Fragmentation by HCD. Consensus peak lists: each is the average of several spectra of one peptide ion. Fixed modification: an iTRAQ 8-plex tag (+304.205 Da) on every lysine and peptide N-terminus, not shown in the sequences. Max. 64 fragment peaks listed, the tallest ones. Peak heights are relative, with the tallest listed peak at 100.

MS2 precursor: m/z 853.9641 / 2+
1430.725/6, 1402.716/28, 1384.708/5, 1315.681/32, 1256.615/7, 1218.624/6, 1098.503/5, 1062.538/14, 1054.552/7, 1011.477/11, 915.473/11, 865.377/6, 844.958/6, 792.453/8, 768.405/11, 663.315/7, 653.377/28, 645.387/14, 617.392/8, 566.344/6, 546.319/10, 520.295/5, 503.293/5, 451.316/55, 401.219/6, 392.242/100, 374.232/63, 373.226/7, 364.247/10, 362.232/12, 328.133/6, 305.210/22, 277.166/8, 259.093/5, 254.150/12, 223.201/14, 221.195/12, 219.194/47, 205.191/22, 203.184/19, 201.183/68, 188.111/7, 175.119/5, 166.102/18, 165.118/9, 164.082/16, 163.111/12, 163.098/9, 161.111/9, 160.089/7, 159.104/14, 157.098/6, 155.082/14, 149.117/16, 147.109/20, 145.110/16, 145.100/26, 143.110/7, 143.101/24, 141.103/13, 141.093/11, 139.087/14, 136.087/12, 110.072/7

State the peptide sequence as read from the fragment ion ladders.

Given a precursor m/z of 853.9641 and a charge of 2+, the neutral mass equals 1705.914 Da.

y series from the C-terminal end, starting value H2O + H+ (19.018):
y1 451.316: +432.298 = K(+304.21)
y2 566.344: +115.028 = D
y3 653.377: +87.033 = S
y4 768.405: +115.028 = D
y5 915.473: +147.068 = F
y6 1062.538: +147.065 = F
y ion 1218.624: +156.086 = a gap that could be R, or G + V
y ion 1315.681: +97.057 = P
Delta (MH+ - last y): 391.24 = S with the terminal +304.21

Reading the b ions from the N-terminus, with a proton (1.007) as the start:
b1 392.242: +391.235 = S with the terminal +304.21
b3 546.319: +154.077 = a gap that could be G + P
b4 645.387: +99.068 = V
b5 792.453: +147.066 = F
b7 1054.552: +262.099 = a gap that could be D + F, or M + M
b9 1256.615: +202.063 = a gap that could be A + M, or C + V, or D + S
The last b ion falls 432.30 short of MH+ minus water, which corresponds to K(+304.21)

Given the precursor mass, the b ion at 546.319 and the y ion at 1218.624 break bonds that are 57.01 apart: G

The matched peptide reads SPGVFFDSDK and has a calculated mass of 1705.914 Da.

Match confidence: 99%
Peaks accounted for:
  451.316 y1
  566.344 y2
  653.377 y3
  768.405 y4
  915.473 y5
  1062.538 y6
  1218.624 y8
  1315.681 y9
  392.242 b1
  546.319 b3
  645.387 b4
  792.453 b5
  1054.552 b7
  1256.615 b9
  364.247 a1
  617.392 a4
  844.958 prec-H2O++
  254.150 int. PGV
  401.219 int. PGVF
  663.315 int. PGVFFD
  305.210 intact tag